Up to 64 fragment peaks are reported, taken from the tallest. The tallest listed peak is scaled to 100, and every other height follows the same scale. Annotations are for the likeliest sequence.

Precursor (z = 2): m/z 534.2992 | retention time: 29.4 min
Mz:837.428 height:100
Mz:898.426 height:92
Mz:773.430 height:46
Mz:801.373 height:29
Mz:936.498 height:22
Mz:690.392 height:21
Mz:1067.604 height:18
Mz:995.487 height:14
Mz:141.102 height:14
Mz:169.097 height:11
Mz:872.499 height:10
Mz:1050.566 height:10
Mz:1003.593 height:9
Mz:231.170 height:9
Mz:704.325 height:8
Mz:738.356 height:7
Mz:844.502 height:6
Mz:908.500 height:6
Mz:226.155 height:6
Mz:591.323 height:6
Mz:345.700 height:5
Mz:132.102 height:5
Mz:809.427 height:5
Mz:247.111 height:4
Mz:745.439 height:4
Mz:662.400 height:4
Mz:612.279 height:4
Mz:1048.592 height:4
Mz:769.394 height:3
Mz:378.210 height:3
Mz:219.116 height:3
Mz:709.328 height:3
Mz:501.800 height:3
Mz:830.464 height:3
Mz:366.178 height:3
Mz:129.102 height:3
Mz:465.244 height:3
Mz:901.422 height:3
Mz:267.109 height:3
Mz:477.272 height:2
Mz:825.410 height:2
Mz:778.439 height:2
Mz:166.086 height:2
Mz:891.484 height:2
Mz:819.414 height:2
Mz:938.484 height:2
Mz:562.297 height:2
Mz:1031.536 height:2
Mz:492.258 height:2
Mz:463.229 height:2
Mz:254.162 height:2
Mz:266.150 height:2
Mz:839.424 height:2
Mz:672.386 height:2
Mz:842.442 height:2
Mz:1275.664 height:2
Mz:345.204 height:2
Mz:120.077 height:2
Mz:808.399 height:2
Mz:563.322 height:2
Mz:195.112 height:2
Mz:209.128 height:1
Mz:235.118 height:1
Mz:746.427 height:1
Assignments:
| m/z | ion |
|---|---|
| 132.102 | y1 |
| 231.170 | y2 |
| 477.272 | y4 |
| 842.442 | y7 |
| 226.155 | b2 |
| 492.258 | b4 |
| 591.323 | b5 |
| 690.392 | b6 |
| 345.700 | b6++ |
| 837.428 | b7 |
| 936.498 | b8 |
| 209.128 | b2-NH3 |
| 345.204 | b3-H2O |
| 672.386 | b6-H2O |
| 773.430 | b7-CH4SO |
| 819.414 | b7-H2O |
| 872.499 | b8-CH4SO |
| 662.400 | a6 |
| 809.427 | a7 |
| 908.500 | a8 |
| 366.178 | internal-HEV |
| 463.229 | internal-PHEV |
| 465.244 | internal-HEVV |
| 562.297 | internal-PHEVV |
| 709.328 | internal-PHEVVM[Oxidation] |
Best hit: KPHEVVM[Oxidation]VL, probability 99%
Modified residues: oxidation on M7; Elemental formula: C48H82N12O13S; Intensity explained: 49%; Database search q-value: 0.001; Measured neutral mass: 1066.584 Da

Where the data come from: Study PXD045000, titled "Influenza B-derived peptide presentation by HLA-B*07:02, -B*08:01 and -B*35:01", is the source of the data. This one is from Homo sapiens. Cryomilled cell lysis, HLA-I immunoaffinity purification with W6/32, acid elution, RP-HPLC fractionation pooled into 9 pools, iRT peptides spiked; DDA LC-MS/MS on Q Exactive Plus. Sample conditions: strain: C1R.B*07:02; material: B-lymphoblastoid cells; genotype: transfected with HLA-B*07:02; treatment: uninfected; extract: HLA class I peptides immunopurified with W6/32 antibody; fraction: pool 1. Enzyme: none (no digestion step).